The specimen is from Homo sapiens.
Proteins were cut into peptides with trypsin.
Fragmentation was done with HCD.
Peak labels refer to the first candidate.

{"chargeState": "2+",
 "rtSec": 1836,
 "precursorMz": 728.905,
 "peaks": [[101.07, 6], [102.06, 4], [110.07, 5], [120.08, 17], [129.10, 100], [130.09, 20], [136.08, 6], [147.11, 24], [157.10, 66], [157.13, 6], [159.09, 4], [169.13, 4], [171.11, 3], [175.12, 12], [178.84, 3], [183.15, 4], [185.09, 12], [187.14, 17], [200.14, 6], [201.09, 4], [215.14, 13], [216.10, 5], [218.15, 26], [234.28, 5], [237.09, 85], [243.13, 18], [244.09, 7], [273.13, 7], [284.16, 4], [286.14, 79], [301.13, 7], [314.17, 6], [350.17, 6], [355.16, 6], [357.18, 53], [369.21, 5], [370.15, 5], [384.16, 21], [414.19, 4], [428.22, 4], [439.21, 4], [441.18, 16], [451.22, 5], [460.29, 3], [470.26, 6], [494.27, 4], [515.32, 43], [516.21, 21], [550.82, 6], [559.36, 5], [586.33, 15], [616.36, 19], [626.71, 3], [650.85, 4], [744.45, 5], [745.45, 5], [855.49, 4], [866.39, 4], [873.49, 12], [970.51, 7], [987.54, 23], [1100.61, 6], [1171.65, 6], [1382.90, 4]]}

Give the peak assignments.
immonium E: 102.06
a1: 129.10
y1-NH3: 130.09
y1: 147.11
b1: 157.10
internal PS: 185.09
y2-H2O: 200.14
internal EA: 201.09
internal NE-CO: 216.10
y2: 218.15
internal NE: 244.09
b2: 286.14
internal EAL: 314.17
b3: 357.18
internal PSLA: 369.21
internal EALN: 428.22
b4: 470.26
y9²⁺: 494.27
y5: 515.32
y10²⁺: 550.82
y11²⁺: 586.33
y6: 616.36
y12²⁺: 650.85
y7: 744.45
y8-H2O: 855.49
y8: 873.49
y9-NH3: 970.51
y9: 987.54
y10: 1100.61
y11: 1171.65

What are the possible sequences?
* (+43.01)-IEALNEKTPSLAK, probability 99%

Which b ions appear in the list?
b1, b2, b3 and b4.

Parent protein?
Spectrin alpha chain, erythrocytic 1 (SPTA1, P02549), residues 1903 to 1915.